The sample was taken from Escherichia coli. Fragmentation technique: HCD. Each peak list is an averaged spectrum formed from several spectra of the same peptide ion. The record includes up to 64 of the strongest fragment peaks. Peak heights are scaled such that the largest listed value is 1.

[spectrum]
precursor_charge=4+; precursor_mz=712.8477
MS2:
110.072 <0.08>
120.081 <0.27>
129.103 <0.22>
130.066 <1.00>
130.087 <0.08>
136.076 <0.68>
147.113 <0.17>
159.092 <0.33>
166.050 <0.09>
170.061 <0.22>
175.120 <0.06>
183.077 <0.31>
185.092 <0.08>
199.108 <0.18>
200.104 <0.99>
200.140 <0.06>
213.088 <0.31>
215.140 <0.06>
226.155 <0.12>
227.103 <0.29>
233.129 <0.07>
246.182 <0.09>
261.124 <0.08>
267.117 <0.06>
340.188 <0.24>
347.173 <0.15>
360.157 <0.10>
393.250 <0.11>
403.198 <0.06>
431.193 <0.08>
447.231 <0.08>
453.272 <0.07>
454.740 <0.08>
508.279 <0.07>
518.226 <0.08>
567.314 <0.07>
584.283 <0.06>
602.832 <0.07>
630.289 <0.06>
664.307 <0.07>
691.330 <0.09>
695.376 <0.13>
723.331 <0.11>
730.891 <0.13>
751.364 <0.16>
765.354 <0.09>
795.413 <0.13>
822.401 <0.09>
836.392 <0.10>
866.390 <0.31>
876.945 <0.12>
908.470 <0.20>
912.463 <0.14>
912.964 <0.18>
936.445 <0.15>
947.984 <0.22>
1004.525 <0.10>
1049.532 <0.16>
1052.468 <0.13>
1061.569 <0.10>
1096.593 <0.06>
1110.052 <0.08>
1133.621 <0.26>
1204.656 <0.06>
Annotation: y1 +K 147.113; y2 +V 246.182; y3 +F 393.250; y4 +D 508.279; y6 +NE 751.364; y7 +D 866.390; y8 +W 1052.468; y19++ 1110.052; b2 +AQ 200.104; b3 +F 347.173; b6 +PDA 630.289; y1-H2O 129.103; y1-NH3 130.087; y8-NH3++ 518.226; b2-NH3 183.077; int(FPD) 360.157; int(FPDA) 431.193; immonium F 120.081; immonium Y 136.076; immonium W 159.092
Likeliest peptide: AQFPDAPYIARPGNINAWDNEDFVK [90%]
PTMs: none | Chemical formula: C130H186N34O39 | Matched intensity: 42% | Stretches of unproven order: A1-Q2, P4-A6, P7-A17, N20-E21